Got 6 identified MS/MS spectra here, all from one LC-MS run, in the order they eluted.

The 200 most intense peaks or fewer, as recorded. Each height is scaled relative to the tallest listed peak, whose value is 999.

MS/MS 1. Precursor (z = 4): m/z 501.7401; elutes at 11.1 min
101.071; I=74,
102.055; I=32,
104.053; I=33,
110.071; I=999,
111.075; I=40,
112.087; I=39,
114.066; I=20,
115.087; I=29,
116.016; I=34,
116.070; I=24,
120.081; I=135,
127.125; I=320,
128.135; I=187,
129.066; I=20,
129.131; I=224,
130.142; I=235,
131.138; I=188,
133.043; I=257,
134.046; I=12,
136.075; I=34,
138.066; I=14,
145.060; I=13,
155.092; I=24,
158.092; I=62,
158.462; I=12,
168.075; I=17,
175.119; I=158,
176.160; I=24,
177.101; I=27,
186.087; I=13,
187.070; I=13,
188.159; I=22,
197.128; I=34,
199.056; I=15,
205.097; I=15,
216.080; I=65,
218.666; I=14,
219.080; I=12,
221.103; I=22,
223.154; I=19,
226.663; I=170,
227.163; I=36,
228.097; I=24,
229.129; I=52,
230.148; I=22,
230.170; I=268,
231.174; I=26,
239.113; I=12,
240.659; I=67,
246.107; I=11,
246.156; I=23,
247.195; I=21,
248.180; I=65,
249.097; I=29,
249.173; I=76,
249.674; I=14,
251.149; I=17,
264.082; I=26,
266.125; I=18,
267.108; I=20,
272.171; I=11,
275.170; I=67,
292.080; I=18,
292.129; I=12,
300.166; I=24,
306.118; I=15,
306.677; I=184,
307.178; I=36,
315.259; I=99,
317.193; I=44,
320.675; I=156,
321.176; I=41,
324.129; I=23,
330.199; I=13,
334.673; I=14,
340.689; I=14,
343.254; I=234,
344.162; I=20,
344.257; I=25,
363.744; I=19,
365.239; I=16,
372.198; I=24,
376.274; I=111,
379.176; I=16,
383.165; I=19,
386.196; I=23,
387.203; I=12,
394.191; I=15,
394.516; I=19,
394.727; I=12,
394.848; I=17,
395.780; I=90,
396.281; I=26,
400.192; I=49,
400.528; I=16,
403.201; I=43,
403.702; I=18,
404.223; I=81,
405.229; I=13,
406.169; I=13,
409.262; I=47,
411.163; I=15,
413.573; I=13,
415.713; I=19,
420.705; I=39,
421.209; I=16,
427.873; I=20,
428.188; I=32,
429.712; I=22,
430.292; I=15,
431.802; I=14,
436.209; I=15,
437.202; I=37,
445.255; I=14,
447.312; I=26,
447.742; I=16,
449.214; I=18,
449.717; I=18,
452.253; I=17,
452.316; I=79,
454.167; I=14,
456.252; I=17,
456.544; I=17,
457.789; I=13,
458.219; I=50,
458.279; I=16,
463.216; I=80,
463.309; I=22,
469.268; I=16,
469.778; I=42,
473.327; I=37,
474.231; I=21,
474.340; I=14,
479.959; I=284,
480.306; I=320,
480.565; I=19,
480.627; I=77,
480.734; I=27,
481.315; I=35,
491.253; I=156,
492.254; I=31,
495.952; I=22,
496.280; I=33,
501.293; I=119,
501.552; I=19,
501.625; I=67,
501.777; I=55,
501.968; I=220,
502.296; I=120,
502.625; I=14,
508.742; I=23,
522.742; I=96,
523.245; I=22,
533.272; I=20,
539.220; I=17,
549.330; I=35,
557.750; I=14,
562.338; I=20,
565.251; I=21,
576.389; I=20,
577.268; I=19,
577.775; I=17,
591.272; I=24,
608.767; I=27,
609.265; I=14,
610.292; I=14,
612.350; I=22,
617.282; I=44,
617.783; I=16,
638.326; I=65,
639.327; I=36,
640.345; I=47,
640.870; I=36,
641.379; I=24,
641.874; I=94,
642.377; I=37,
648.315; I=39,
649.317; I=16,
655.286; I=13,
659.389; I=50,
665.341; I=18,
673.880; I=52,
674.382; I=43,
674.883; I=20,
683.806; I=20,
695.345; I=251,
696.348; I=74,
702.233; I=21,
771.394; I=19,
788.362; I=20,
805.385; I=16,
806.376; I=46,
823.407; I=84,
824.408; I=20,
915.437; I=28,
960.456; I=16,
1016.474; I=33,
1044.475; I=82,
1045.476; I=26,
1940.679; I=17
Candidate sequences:
1. [TMT6plex]-LHC[Carbamidomethyl]MSGEHQGFSSAAR (99%)
Mods: a TMT 6/10/11-plex tag on the N-terminus and carbamidomethylation on C3
Explained intensity: 62%
Residues the ladder does not order: none
Interpreted peaks: 101.071 imm Q, 102.055 imm E, 104.053 imm M, 110.071 imm H, 111.075 imm H isotope, 112.087 imm R-NH3, 120.081 imm F, 127.125 tag reporter, 128.135 tag reporter, 129.131 tag reporter, 130.142 tag reporter, 131.138 tag reporter, 133.043 imm C(cam), 134.046 imm C(cam) isotope, 145.060 SG internal, 158.092 y1-NH3, 175.119 y1, 177.101 GF-CO internal, 186.087 QG internal, 187.070 GE internal, 205.097 GF internal, 219.080 MS internal, 228.097 SSA-H2O internal, 229.129 y2-NH3, 230.170 tag ion, 231.174 tag ion isotope, 239.113 EH-CO internal, 240.659 b2++, 246.107 SSA internal, 246.156 y2, 249.097 EH-H2O internal, 264.082 C[Carbamidomethyl]M-CO internal, 266.125 HQ internal, 267.108 EH internal, 292.080 C[Carbamidomethyl]M internal, 292.129 GFS internal, 300.166 y3-NH3, 306.118 GEH-H2O internal, 315.259 a1, 317.193 y3, 320.675 b3++, 321.176 b3++ isotope, 324.129 GEH internal, 343.254 b1, 344.257 b1 isotope, 386.196 b4++, 394.516 b8+++, 394.848 b8+++ isotope, 403.201 y8-H2O++, 403.702 y8-H2O++ isotope, 404.223 y4, 405.229 y4 isotope, 411.163 SGEH internal, 420.705 b5-H2O++, 421.209 b5-H2O++ isotope, 429.712 b5++, 437.202 b9+++, 449.214 b6-H2O++, 449.717 b6-H2O++ isotope, 452.316 a2, 458.219 b6++, 474.231 y5-NH3, 480.306 b2, 480.734 y9++, 491.253 y5, 492.254 y5 isotope, 522.742 b7++, 523.245 b7++ isotope, 565.251 y11-NH3++, 591.272 b8++, 608.767 y12-NH3++, 609.265 y12-NH3++ isotope, 612.350 a3, 617.282 y12++, 617.783 y12++ isotope, 638.326 y6, 639.327 y6 isotope, 640.345 b3, 683.806 b10++, 695.345 y7, 696.348 y7 isotope, 771.394 b4, 805.385 y8-H2O, 806.376 y8-NH3, 823.407 y8, 824.408 y8 isotope, 915.437 b6, 960.456 y9, 1044.475 b7, 1045.476 b7 isotope

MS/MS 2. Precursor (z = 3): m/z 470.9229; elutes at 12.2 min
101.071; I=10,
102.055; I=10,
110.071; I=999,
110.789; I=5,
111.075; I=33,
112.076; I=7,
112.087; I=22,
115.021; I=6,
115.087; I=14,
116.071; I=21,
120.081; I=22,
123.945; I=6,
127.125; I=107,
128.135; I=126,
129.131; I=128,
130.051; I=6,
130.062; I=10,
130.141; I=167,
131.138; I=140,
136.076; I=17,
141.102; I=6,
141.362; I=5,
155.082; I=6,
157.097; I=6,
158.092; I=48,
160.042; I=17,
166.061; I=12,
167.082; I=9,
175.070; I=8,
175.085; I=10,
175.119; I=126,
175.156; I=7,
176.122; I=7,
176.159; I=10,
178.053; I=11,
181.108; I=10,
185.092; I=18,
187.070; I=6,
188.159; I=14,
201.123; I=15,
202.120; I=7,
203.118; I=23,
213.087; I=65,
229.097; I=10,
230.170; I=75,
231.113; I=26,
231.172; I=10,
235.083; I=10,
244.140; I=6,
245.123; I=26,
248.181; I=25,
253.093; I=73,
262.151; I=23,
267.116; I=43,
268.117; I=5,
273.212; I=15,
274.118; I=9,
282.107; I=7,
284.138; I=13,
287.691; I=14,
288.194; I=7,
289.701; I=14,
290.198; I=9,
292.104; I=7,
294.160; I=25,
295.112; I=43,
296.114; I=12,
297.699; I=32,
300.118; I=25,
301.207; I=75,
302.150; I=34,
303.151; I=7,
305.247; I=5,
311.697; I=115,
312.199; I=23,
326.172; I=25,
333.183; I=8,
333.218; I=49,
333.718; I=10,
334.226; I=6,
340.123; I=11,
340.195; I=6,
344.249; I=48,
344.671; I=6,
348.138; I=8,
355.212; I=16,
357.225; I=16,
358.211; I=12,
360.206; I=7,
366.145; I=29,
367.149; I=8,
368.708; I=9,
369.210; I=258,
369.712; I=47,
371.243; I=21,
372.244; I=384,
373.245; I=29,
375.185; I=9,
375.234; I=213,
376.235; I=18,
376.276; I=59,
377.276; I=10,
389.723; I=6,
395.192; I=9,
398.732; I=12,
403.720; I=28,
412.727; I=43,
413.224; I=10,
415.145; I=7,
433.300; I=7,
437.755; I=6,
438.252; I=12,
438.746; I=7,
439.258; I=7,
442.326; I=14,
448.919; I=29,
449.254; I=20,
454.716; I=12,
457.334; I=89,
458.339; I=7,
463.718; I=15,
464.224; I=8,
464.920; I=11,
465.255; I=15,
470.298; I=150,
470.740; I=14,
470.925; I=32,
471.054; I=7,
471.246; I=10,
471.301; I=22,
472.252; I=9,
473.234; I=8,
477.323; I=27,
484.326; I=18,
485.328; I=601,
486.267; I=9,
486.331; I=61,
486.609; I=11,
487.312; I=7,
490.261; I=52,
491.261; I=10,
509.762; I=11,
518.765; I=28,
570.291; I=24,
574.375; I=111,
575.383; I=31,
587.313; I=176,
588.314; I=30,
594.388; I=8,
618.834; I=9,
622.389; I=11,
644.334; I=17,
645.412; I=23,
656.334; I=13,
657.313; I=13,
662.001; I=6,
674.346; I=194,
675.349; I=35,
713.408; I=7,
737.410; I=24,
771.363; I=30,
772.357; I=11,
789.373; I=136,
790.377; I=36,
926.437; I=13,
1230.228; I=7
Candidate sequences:
1. [TMT6plex]-AALHDSPDLSR (99%)
Mods: a TMT 6/10/11-plex tag on the N-terminus
Explained intensity: 78%
Residues the ladder does not order: none
Interpreted peaks: 110.071 imm H, 111.075 imm H isotope, 112.087 imm R-NH3, 127.125 tag reporter, 128.135 tag reporter, 129.131 tag reporter, 130.141 tag reporter, 131.138 tag reporter, 157.097 SP-CO internal, 158.092 y1-NH3, 167.082 SP-H2O internal, 175.119 y1, 176.122 y1 isotope, 185.092 SP internal, 201.123 LS internal, 213.087 PD internal, 230.170 tag ion, 231.172 tag ion isotope, 244.140 y2-H2O, 245.123 y2-NH3, 253.093 HD internal, 262.151 y2, 273.212 a1, 282.107 DSP-H2O internal, 294.160 y5++, 300.118 DSP internal, 301.207 b1, 311.697 b4++, 312.199 b4++ isotope, 326.172 PDL internal, 340.123 HDS internal, 344.249 a2, 357.225 y3-H2O, 358.211 y3-NH3, 360.206 b5-H2O++, 369.210 b5++, 369.712 b5++ isotope, 372.244 b2, 373.245 b2 isotope, 375.234 y3, 376.235 y3 isotope, 395.192 y7++, 403.720 b6-H2O++, 412.727 b6++, 415.145 DSPD internal, 454.716 y8-H2O++, 457.334 a3, 458.339 a3 isotope, 463.718 y8++, 464.224 y8++ isotope, 464.920 parent-H2O+++, 465.255 parent-H2O+++ isotope, 470.925 parent+++, 472.252 y4-H2O, 473.234 y4-NH3, 485.328 b3, 486.331 b3 isotope, 490.261 y4, 491.261 y4 isotope, 509.762 b8-H2O++, 518.765 b8++, 570.291 y5-NH3, 587.313 y5, 588.314 y5 isotope, 594.388 a4, 622.389 b4, 656.334 y6-H2O, 657.313 y6-NH3, 674.346 y6, 675.349 y6 isotope, 737.410 b5, 771.363 y7-H2O, 789.373 y7, 790.377 y7 isotope, 926.437 y8

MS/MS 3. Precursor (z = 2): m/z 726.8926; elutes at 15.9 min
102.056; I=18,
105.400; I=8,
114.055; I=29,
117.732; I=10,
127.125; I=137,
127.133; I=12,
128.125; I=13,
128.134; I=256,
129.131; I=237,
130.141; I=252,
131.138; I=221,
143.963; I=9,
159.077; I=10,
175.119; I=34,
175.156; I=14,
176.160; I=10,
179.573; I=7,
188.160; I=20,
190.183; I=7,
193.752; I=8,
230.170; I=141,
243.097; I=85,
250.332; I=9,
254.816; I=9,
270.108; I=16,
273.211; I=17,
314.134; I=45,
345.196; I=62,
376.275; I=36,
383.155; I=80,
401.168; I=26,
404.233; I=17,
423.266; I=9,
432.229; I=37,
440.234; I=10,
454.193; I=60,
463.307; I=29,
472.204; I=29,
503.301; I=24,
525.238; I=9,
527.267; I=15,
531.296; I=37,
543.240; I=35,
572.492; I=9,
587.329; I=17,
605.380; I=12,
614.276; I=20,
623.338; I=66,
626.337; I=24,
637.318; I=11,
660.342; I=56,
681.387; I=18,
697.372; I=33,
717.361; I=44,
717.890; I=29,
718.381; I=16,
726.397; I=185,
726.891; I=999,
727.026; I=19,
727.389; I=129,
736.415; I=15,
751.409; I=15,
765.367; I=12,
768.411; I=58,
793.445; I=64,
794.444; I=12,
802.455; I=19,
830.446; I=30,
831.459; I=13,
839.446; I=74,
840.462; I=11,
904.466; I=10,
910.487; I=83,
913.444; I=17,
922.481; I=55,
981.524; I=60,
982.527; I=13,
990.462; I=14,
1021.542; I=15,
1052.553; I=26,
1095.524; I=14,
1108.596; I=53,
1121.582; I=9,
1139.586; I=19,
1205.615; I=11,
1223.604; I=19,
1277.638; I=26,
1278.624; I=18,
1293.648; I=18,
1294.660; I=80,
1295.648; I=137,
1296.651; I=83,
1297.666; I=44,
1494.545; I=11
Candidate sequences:
1. [TMT6plex]-DSVEGIC[Carbamidomethyl]SK[TMT6plex] (99%)
Mods: a TMT 6/10/11-plex tag on the N-terminus, carbamidomethylation on C7 and a TMT 6/10/11-plex tag on K9
Explained intensity: 63%
Residues the ladder does not order: none
Interpreted peaks: 102.056 imm E, 127.125 tag reporter, 127.133 tag reporter, 128.125 tag reporter, 128.134 tag reporter, 129.131 tag reporter, 130.141 tag reporter, 131.138 tag reporter, 230.170 tag ion, 345.196 b1, 376.275 y1, 404.233 a2, 432.229 b2, 463.307 y2, 503.301 a3, 531.296 b3, 623.338 y3, 660.342 b4, 717.361 b5, 717.890 parent-H2O++, 718.381 parent-NH3++, 726.891 parent++, 727.389 parent++ isotope, 736.415 y4, 793.445 y5, 794.444 y5 isotope, 802.455 a6, 830.446 b6, 904.466 y6-H2O, 922.481 y6, 990.462 b7, 1021.542 y7, 1108.596 y8

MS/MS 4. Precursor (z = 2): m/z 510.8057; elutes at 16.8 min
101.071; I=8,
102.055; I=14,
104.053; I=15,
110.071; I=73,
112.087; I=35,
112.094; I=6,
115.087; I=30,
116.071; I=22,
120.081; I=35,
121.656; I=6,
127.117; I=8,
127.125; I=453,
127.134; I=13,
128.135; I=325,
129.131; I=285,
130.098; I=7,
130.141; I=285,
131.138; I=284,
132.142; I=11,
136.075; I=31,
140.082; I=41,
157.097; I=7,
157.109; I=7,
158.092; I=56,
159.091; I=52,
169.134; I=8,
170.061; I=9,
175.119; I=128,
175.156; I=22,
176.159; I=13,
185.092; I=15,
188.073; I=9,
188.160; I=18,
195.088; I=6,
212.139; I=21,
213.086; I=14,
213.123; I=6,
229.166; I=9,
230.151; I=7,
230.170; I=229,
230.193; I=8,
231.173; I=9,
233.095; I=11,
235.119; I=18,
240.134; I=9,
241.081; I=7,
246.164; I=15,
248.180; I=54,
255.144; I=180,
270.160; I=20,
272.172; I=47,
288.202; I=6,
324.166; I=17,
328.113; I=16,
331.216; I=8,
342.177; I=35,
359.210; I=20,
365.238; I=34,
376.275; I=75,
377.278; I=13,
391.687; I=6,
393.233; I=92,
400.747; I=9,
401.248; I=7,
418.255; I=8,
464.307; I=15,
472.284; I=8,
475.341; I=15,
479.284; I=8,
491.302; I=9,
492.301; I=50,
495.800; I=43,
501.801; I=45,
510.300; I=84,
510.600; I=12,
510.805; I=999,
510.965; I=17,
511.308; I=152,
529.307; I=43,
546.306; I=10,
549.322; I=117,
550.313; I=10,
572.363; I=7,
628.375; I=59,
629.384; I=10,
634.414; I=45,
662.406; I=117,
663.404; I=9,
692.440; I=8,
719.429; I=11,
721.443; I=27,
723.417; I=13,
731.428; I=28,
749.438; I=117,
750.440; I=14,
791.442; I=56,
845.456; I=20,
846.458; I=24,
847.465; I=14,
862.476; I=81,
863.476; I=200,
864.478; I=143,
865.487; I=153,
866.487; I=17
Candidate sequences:
1. [TMT6plex]-YVGLSPR (99%)
Mods: a TMT 6/10/11-plex tag on the N-terminus
Explained intensity: 72%
Residues the ladder does not order: none
Interpreted peaks: 112.087 imm R-NH3, 127.125 tag reporter, 127.134 tag reporter, 128.135 tag reporter, 129.131 tag reporter, 130.141 tag reporter, 131.138 tag reporter, 132.142 tag reporter isotope, 136.075 imm Y, 157.097 VG internal, 157.109 y1-H2O, 158.092 y1-NH3, 175.119 y1, 185.092 SP internal, 230.170 tag ion, 231.173 tag ion isotope, 255.144 y2-NH3, 272.172 y2, 342.177 y3-NH3, 365.238 a1, 393.233 b1, 464.307 a2, 472.284 y4, 492.301 b2, 501.801 parent-H2O++, 510.805 parent++, 511.308 parent++ isotope, 529.307 y5, 549.322 b3, 628.375 y6, 629.384 y6 isotope, 634.414 a4, 662.406 b4, 663.404 b4 isotope, 721.443 a5, 731.428 b5-H2O, 749.438 b5, 750.440 b5 isotope

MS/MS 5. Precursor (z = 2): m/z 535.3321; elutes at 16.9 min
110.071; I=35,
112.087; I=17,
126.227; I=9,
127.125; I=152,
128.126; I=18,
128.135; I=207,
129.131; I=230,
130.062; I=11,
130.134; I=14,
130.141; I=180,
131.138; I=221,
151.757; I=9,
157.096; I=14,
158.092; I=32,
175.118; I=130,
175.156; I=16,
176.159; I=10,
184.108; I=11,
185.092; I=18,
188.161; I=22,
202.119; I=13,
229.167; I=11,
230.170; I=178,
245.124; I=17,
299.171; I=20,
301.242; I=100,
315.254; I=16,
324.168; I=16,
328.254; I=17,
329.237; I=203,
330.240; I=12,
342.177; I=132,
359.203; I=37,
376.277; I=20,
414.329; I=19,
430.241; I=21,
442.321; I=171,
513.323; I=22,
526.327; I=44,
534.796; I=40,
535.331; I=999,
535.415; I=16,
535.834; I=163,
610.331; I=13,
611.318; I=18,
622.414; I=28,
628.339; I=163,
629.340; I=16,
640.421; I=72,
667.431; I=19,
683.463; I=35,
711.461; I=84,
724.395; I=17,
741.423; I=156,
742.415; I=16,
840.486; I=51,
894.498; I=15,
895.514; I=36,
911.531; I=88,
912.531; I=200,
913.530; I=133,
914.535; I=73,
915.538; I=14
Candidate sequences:
1. [TMT6plex]-VLPTAPSR (98%)
Mods: a TMT 6/10/11-plex tag on the N-terminus
Explained intensity: 80%
Residues the ladder does not order: P3-T4, P6-S7
Interpreted peaks: 112.087 imm R-NH3, 127.125 tag reporter, 128.126 tag reporter, 128.135 tag reporter, 129.131 tag reporter, 130.134 tag reporter, 130.141 tag reporter, 131.138 tag reporter, 157.096 PS-CO internal, 158.092 y1-NH3, 175.118 y1, 185.092 PS internal, 230.170 tag ion, 245.124 y2-NH3, 301.242 a1, 329.237 b1, 330.240 b1 isotope, 342.177 y3-NH3, 359.203 y3, 414.329 a2, 430.241 y4, 442.321 b2, 526.327 parent-H2O++, 535.331 parent++, 535.834 parent++ isotope, 610.331 y6-H2O, 611.318 y6-NH3, 622.414 b4-H2O, 628.339 y6, 629.340 y6 isotope, 640.421 b4, 683.463 a5, 711.461 b5, 724.395 y7-NH3, 741.423 y7

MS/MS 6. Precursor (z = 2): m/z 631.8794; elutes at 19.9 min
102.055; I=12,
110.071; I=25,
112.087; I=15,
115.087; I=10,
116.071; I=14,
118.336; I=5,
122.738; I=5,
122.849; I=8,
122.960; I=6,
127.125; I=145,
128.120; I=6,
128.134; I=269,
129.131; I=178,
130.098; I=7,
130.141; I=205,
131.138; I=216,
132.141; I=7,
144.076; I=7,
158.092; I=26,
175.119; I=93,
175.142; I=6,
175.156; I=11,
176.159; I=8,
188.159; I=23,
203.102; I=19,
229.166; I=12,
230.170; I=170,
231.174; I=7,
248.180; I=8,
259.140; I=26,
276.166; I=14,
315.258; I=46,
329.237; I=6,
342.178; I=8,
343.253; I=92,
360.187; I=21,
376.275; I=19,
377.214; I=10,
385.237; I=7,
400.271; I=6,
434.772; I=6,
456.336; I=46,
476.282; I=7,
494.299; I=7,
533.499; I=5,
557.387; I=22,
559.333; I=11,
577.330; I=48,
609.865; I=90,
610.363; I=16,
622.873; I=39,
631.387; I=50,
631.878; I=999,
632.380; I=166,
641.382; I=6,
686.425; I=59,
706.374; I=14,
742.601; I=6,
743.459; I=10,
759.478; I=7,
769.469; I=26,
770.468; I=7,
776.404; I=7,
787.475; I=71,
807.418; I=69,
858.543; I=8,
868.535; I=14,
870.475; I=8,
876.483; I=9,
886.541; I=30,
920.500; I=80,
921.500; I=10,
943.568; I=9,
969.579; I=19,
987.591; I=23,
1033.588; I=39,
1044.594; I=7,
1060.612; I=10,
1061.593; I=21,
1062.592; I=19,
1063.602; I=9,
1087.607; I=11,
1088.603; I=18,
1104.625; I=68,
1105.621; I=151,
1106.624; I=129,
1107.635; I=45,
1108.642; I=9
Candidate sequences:
1. [TMT6plex]-LITETVTTR (99%)
Mods: a TMT 6/10/11-plex tag on the N-terminus
Explained intensity: 77%
Residues the ladder does not order: none
Interpreted peaks: 102.055 imm E, 112.087 imm R-NH3, 127.125 tag reporter, 128.134 tag reporter, 129.131 tag reporter, 130.141 tag reporter, 131.138 tag reporter, 132.141 tag reporter isotope, 158.092 y1-NH3, 175.119 y1, 203.102 TT internal, 230.170 tag ion, 231.174 tag ion isotope, 259.140 y2-NH3, 276.166 y2, 315.258 a1, 343.253 b1, 360.187 y3-NH3, 377.214 y3, 456.336 b2, 476.282 y4, 557.387 b3, 577.330 y5, 622.873 parent-H2O++, 631.878 parent++, 632.380 parent++ isotope, 686.425 b4, 706.374 y6, 759.478 a5, 769.469 b5-H2O, 770.468 b5-H2O isotope, 787.475 b5, 807.418 y7, 858.543 a6, 868.535 b6-H2O, 886.541 b6, 920.500 y8, 921.500 y8 isotope, 969.579 b7-H2O, 987.591 b7

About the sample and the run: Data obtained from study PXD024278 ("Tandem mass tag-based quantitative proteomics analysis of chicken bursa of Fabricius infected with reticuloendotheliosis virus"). The material is from Gallus gallus. Proteins were subjected to digestion with trypsin. Fragmentation was carried out by HCD, with Q Exactive Plus as the instrument.